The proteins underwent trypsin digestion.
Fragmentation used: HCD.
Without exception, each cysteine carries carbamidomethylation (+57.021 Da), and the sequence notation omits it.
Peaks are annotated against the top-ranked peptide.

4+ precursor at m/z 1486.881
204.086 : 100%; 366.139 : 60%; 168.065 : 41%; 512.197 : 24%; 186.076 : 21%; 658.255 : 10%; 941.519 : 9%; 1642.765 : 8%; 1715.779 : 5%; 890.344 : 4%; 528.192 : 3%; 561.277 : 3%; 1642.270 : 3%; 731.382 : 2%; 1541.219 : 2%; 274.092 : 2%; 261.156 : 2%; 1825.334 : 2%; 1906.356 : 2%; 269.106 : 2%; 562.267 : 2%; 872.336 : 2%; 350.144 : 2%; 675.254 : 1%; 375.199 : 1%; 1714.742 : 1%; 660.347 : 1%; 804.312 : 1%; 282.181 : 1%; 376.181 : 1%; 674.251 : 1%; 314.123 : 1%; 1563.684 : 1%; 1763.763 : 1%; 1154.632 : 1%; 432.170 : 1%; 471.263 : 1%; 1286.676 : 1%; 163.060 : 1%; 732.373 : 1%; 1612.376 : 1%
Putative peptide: none found